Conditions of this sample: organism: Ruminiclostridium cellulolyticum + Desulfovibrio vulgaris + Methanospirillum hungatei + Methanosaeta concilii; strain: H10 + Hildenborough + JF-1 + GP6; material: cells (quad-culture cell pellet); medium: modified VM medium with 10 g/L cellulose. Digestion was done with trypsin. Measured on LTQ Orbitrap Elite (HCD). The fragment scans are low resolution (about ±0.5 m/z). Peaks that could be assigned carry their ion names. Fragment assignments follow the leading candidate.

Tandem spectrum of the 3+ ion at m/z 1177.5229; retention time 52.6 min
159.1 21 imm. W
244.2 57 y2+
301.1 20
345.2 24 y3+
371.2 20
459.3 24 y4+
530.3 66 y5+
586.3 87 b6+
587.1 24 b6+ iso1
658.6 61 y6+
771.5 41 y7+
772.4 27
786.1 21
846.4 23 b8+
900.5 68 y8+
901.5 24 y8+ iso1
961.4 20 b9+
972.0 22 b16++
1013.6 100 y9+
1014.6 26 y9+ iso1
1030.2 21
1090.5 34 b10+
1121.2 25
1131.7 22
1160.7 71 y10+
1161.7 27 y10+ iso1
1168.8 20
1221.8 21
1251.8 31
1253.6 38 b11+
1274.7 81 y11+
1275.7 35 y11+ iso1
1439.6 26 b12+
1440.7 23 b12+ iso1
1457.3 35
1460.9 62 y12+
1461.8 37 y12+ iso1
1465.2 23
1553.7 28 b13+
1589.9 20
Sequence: IGDQGDPYDEYWNM(+15.99)NQQWNFLELQANTPK [very strong]
Theoretical neutral mass: 3529.5521 Da; Precursor error: -1.5 ppm; Explained intensity: 79%; Cleavages seen: 19 of 28; Protein's organism: Ruminiclostridium cellulolyticum; Observed mass: 3529.547 Da; Order not shown by the fragments: I1-D6, P7-Y8, M14-Q16, P28-K29